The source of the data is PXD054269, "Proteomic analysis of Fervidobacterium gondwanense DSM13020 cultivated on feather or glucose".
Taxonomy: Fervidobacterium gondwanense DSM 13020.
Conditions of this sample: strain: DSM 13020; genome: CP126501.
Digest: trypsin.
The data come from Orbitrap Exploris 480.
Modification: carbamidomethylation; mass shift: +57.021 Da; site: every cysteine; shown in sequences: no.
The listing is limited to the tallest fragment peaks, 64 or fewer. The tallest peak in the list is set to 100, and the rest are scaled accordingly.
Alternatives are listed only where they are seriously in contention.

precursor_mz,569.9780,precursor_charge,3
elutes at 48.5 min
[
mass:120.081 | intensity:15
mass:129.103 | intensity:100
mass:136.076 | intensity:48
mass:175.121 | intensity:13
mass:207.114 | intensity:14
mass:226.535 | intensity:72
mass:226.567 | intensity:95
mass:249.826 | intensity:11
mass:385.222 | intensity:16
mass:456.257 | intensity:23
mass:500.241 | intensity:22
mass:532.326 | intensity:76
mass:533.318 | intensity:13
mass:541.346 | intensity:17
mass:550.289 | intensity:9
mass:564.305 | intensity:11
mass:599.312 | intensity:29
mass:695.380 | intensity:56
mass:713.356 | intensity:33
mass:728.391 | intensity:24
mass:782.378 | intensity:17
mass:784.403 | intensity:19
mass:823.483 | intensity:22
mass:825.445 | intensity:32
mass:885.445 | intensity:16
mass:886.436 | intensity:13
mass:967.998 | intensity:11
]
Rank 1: RLDDVNATKYPIFR, 99%
Chemical formula: C77H122N22O22; Protein: Probable glycine dehydrogenase (decarboxylating) subunit 2 (gcvPB, A0A1M7SHY2); Location: 461-474; Taxon: Fervidobacterium gondwanense
Explained peaks: 120.081 = immonium F, 136.076 = immonium Y, 175.121 = y1, 385.222 = b3, 500.241 = b4, 532.326 = y4, 564.305 = parent-NH3^3, 599.312 = b5, 695.380 = y5, 713.356 = b6, 784.403 = b7, 823.483 = y6, 885.445 = b8